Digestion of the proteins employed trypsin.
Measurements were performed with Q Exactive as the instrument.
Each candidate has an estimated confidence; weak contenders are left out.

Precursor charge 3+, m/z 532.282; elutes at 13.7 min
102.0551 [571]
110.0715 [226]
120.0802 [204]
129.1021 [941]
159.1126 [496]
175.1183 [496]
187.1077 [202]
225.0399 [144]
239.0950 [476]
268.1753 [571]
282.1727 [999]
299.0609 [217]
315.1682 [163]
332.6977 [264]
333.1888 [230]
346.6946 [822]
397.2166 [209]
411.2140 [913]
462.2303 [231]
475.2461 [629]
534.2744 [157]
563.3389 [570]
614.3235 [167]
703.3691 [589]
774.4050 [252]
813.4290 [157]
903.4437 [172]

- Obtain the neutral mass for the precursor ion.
  Mass (neutral) 1593.824 Da, computed as (m/z − 1.00728) × 3.

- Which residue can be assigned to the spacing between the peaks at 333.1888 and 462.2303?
  Between the peaks lies a gap of 129.0415, matching glutamate (E), for which the residue mass is 129.0426.

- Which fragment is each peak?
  {"immonium E": 102.0551, "immonium H": 110.0715, "y1": 175.1183, "b5++": 282.1727, "y6-NH3++": 315.1682, "y3": 333.1888, "b6++": 346.6946, "b7++": 411.2140, "y4": 462.2303, "b9++": 475.2461, "b5": 563.3389, "y7": 703.3691, "y8": 774.4050, "y9": 903.4437}

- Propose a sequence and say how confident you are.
  IRGVHEEAGLAETGR
Confidence in the match: 99%

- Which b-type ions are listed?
  b5, b6, b7 and b9.

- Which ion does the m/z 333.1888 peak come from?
  The ion at m/z 333.1888 is y3, corresponding to the last 3 residues (TGR), charge 1+.

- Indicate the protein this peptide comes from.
  ATP synthase subunit alpha (AFUA_8G05320, Q4WC88, Aspergillus fumigatus), residues 62 to 76.